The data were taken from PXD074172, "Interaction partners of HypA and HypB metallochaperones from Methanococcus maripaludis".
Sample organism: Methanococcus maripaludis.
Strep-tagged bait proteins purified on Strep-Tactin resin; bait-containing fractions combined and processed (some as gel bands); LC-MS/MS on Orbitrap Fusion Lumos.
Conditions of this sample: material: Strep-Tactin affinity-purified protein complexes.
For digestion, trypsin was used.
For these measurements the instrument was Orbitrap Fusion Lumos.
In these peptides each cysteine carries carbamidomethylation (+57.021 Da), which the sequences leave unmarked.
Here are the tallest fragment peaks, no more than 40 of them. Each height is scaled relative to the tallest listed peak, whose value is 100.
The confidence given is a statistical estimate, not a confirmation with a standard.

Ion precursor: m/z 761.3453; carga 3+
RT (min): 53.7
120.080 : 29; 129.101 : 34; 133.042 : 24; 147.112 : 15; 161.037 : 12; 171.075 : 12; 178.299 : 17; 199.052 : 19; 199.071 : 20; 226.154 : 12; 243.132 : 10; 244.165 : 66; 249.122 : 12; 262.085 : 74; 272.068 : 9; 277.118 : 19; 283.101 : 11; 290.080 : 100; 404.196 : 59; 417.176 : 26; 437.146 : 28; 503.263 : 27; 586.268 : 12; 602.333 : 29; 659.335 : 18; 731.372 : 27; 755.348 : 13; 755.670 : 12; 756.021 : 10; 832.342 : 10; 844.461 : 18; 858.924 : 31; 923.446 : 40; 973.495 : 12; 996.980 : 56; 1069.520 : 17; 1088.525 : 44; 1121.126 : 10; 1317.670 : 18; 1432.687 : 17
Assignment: CEFEGNLDTKDELEVVCPK (99%)
Modifications: only the fixed ones
Formula: C96H152N24O36S2
Monoisotopic mass: 2281.0242 Da
Error: -4.5 ppm
Bond coverage: 14 of 18
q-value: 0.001
Protein: Hydrogenase maturation factor HypA (hypA, Q6M0H0)
Location: 81-99
Residues whose order the peaks leave open: C1-E2, G5-L7, T9-K10
Matched peaks: 120.080 imm. F, 129.101 y1-18, 133.042 a1, 147.112 y1, 226.154 y2-18, 243.132 EL internal, 244.165 y2, 249.122 EF-28 internal, 262.085 a2, 272.068 b2-18, 277.118 EF internal, 290.080 b2, 404.196 y3, 437.146 b3, 503.263 y4, 602.333 y5, 659.335 y11^2, 731.372 y6, 755.348 precursor-18^3, 755.670 precursor-17^3, 844.461 y7, 858.924 y15^2, 923.446 y16^2, 973.495 y8, 996.980 y17^2, 1088.525 y9, 1317.670 y11, 1432.687 y12